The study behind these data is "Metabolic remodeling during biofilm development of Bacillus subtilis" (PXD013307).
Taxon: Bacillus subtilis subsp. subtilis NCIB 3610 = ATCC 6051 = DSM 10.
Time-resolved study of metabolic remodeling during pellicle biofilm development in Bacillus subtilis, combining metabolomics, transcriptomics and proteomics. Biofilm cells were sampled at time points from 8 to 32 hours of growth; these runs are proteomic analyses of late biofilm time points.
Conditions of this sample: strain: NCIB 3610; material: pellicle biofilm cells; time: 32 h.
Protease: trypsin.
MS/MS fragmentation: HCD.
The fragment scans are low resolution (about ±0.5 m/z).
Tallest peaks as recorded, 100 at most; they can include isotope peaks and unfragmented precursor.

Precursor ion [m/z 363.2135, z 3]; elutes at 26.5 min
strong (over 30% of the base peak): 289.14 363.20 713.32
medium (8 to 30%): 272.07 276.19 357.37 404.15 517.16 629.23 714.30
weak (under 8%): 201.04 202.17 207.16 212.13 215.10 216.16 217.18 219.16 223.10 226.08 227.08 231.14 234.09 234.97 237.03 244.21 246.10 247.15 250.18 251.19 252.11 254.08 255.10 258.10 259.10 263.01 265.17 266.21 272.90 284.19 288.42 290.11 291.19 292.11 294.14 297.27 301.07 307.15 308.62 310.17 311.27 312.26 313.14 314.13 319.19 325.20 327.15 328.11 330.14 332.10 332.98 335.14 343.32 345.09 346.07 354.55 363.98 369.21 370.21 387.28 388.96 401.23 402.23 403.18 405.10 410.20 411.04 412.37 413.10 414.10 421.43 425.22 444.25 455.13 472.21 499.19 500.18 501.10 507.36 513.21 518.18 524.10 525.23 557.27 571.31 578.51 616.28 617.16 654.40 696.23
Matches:
1. VFKPVIDNR | near certain, 99%
Formula: C50H82N14O13 | Monoisotopic mass: 1086.6186 Da | Precursor error: +0.1 ppm | Share of listed intensity explained: 38% | Cleavages seen: 6 of 8 | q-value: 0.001 | Observed mass: 1086.619 Da | Residues the ladder does not order: V1-F2, N8-R9
Identified fragments: 219.16 a2 | 272.07 y2-NH3 | 289.14 y2 | 404.15 y3 | 405.10 y3 iso1 | 421.43 y7++ | 472.21 b4 | 500.18 y4-NH3 | 501.10 y4-NH3 iso1 | 517.16 y4 | 518.18 y4 iso1 | 571.31 b5 | 616.28 y5 | 617.16 y5 iso1 | 713.32 y6 | 714.30 y6 iso1